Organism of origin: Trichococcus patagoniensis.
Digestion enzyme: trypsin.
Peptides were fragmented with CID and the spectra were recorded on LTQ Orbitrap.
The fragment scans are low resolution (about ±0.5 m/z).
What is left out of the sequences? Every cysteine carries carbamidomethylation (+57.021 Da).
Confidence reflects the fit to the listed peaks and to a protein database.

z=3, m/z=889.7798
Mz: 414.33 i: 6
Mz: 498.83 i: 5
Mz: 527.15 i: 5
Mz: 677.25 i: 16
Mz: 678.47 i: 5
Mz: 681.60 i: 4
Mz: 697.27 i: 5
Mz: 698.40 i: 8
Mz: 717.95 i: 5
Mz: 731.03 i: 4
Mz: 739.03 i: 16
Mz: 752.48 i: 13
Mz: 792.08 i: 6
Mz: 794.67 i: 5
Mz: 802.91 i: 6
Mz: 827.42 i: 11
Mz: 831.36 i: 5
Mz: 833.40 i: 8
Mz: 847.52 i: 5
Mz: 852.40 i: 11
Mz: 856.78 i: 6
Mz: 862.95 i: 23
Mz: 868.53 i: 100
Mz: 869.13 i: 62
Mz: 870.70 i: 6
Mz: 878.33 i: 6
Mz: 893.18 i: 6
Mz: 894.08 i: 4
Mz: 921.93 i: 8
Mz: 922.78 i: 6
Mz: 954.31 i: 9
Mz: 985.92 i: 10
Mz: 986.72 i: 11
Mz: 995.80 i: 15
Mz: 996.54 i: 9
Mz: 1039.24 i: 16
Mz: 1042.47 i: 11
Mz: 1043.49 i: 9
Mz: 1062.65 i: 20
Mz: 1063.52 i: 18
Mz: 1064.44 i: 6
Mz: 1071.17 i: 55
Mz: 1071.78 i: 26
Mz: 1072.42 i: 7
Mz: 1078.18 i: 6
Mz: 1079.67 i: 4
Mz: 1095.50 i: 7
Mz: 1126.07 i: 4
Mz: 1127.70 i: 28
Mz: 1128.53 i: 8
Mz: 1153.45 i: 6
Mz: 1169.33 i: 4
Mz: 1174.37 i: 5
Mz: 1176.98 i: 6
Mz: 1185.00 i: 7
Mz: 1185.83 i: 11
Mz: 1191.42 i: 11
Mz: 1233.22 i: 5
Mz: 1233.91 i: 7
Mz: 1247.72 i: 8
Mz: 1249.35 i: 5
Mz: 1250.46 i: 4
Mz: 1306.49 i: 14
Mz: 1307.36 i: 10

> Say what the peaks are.
677.25 [y5]; 1191.42 [y10]; 1306.49 [y11 +D]; 717.95 [y12 2+ +K]; 921.93 [y15 2+ +M[Oxidation]NF]; 985.92 [y16 2+ +K]; 1042.47 [y17 2+ +I]; 1071.17 [y18 2+ +G]; 1127.70 [y19 2+ +I]; 1185.00 [y20 2+ +D]; 852.40 [y22 3+ +GQ]; 527.15 [b5]; 697.27 [b7 +GI]; 739.03 [b13 2+]; 802.91 [b14 2+ +Q]; 831.36 [b15 2+ +G]; 995.80 [b18 2+ +ITD]; 1126.07 [b20 2+ +EM]; 954.31 [b9-H2O]; 1307.36 [y11 13C]

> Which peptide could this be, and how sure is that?
- LGQDIGIKM[Oxidation]NFKDQGITDEMLER	99%

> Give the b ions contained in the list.
b5, b7, b13, b14, b15, b18 and b20.